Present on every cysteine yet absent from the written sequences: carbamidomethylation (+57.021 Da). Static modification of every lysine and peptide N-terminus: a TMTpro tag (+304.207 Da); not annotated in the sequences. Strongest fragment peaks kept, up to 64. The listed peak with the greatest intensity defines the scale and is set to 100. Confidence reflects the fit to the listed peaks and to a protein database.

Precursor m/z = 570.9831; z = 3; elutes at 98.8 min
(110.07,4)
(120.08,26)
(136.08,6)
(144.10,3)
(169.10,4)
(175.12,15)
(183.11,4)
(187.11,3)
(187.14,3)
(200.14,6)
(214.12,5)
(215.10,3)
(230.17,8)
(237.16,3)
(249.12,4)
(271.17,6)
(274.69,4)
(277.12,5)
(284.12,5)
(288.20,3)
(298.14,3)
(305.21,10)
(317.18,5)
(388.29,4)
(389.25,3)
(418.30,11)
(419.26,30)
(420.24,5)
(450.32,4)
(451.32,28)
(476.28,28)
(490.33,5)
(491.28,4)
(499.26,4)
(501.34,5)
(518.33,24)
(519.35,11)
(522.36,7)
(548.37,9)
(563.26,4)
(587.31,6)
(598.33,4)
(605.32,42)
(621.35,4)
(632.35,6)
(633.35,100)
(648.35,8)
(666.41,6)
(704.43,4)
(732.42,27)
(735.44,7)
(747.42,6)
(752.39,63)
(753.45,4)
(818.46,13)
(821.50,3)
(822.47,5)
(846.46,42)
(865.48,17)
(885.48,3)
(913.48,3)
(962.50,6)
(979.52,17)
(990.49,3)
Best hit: NVDVNLFESTIR (99%)
Modifications: only the fixed ones | Molecular formula: C69[13C]7H124N18[15N]2O24 | Calculated mass: 1709.9273 Da | Error: +0.1 ppm | From protein: Endoplasmic reticulum mannosyl-oligosaccharide 1,2-alpha-mannosidase (Man1b1, A2AJ15) | Organism: Mus musculus | Precursor neutral mass: 1709.927 Da | Order not shown by the fragments: none
Explained peaks: {"175.12": "y1", "288.20": "y2", "389.25": "y3", "476.28": "y4", "605.32": "y5", "752.39": "y6", "865.48": "y7", "979.52": "y8", "419.26": "b1", "518.33": "b2", "633.35": "b3", "732.42": "b4", "846.46": "b5", "271.17": "y2-NH3", "587.31": "y5-H2O", "962.50": "y8-NH3", "490.33": "a2", "704.43": "a4", "187.11": "internal VD-CO", "214.12": "internal VN", "215.10": "internal VD", "249.12": "internal FE-CO", "277.12": "internal FE", "120.08": "imm. F", "305.21": "whole tag"}

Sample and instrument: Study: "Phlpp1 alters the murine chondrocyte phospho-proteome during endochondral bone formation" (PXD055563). Derived from Mus musculus. Conditions of this sample: material: chondrocytes; extract: total protein (unenriched); fraction: 04. Digestion of the proteins employed trypsin. Mass spectrometer: Orbitrap Fusion Lumos.